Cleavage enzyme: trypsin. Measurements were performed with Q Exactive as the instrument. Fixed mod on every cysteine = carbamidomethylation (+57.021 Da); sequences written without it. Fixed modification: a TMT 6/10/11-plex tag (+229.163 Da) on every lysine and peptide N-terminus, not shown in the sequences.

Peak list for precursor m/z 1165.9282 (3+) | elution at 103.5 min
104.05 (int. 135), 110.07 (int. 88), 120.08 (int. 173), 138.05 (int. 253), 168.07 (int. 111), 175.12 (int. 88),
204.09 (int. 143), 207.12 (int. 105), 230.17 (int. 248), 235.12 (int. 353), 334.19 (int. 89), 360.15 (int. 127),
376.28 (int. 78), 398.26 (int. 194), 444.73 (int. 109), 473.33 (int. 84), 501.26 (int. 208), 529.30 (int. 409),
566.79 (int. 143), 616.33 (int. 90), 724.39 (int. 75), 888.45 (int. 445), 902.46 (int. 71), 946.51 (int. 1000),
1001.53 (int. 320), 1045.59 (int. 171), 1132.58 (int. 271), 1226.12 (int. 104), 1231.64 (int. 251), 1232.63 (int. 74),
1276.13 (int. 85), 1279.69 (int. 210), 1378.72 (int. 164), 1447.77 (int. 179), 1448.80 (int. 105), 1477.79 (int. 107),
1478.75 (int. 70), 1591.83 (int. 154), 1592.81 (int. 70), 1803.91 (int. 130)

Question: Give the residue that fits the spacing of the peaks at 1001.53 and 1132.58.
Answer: The residue matching the gap of 131.05 is methionine (M), residue mass 131.04.

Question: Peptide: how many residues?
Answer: 30 residues in total.

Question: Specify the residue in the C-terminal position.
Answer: It is arginine (R).

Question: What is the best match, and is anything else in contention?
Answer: PAMPFDLMVFVTNPDGSPAPHVPVGIQNYR
Chance of being right: 0.99

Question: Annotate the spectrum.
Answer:
175.12,y1
946.51,y8
1045.59,y9
1279.69,y11
1447.77,y13
724.39,y13++
1591.83,y15
1803.91,y17
902.46,y17++
398.26,b2
529.30,b3
888.45,b6
1001.53,b7
1132.58,b8
1231.64,b9
1378.72,b10
1477.79,b11
1226.12,b21++
207.12,int(PH-CO)
235.12,int(PH)
334.19,int(PHV)
360.15,int(PFD)
104.05,imm. M
110.07,imm. H
120.08,imm. F
230.17,cleaved tag

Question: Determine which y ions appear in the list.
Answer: y1, y8, y9, y11, y13, y15 and y17.